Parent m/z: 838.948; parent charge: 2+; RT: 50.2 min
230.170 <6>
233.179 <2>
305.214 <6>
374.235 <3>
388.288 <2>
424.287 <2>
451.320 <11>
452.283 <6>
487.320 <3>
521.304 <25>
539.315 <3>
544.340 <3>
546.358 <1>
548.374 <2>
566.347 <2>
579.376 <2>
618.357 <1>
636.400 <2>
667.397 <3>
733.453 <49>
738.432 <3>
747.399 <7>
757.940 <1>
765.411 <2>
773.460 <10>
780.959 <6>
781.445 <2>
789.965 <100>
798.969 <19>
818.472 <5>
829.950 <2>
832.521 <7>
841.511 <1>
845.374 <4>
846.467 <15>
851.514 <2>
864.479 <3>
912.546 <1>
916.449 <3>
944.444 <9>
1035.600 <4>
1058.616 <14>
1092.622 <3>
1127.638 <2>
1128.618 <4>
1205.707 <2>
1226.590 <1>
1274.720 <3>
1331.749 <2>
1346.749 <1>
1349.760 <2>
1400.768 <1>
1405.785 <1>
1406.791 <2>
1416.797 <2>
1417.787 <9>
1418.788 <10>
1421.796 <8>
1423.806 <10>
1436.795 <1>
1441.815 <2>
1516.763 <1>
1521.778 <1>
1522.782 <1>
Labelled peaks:
| m/z | ion |
|---|---|
| 451.32 | y1 +K[TMTpro] |
| 579.38 | y2 +Q |
| 636.40 | y3 +G |
| 733.45 | y4 +P |
| 832.52 | y5 +V |
| 1058.62 | y7 +PE |
| 452.28 | b1 +[TMTpro]-F |
| 845.37 | b4 +S[Phospho]PE |
| 944.44 | b5 +V |
| 1127.64 | y8-H3PO4 |
| 521.30 | b2-H3PO4 |
| 618.36 | b3-H3PO4 |
| 747.40 | b4-H3PO4 |
| 846.47 | b5-H3PO4 |
| 424.29 | a1 |
| 916.45 | a5 |
| 789.97 | parent-H3PO4++ |
| 829.95 | parent-H2O++ |
| 305.21 | cleaved tag |
Leading candidate: [TMTpro]-FS[Phospho]PEVPGQK[TMTpro]
Probability: 0.99
Mods: a TMTpro tag on the N-terminus, phosphorylation on S2 and a TMTpro tag on K9
Calculated monoisotopic mass: 1675.8832 Da
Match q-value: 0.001
Source protein: Microtubule-associated protein 1B (MAP1B, P46821)
Species: Homo sapiens
Order not fixed by the main ion series: P3-E4

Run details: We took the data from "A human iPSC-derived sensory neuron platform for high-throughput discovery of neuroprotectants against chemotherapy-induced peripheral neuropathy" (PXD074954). Organism: Homo sapiens. SDS lysis, reduction/alkylation, methanol/chloroform precipitation, Lys-C/trypsin digestion, Fe-NTA phosphopeptide enrichment, TMTpro 18plex labelling, high-pH reversed-phase fractionation into 24 fractions, LC-MS/MS on Orbitrap Ascend. Conditions of this sample: run type: fraction series; extract: Fe-NTA phosphopeptide enrichment; fraction: 12. Protease for the digest: trypsin. Mass spectrometer Orbitrap Ascend, fragmentation HCD.